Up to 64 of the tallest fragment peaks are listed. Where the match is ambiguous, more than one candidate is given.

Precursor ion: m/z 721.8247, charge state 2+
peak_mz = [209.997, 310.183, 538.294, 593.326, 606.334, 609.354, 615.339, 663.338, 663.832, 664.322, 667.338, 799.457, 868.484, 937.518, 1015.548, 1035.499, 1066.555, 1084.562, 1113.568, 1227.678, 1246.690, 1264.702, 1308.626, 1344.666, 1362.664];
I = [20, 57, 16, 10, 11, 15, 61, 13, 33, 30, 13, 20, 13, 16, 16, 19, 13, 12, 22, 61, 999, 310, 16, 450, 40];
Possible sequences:
* R(+6)S(ph)FS(ph)K(+4)EVEER(+6)	very likely, 90%
Modifications: a heavy SILAC label on R1, phosphorylation on S2, phosphorylation on S4, a SILAC label on K5 and a heavy SILAC label on R10; Molecular formula: C41[13C]12H85[2H]4N17O25P2; Cleavages seen: 4 of 9; Taxon: Homo sapiens; Observed mass: 1441.635 Da; Residues whose order the peaks leave open: R1-S4, V7-E8, E9-R10
Interpreted peaks: 310.183 y2 | 799.457 y6 | 1035.499 b8-H3PO4 | 1015.548 y8-H3PO4 | 538.294 y4 | 667.338 y5 | 868.484 y7-H3PO4

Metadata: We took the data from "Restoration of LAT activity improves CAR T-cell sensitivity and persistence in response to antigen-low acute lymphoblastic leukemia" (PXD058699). The material is from Homo sapiens. Proteins were subjected to digestion with trypsin. Which instrument? Q Exactive HF-X. Where isotope peaks gave a fragment's charge, it was converted to its singly charged m/z.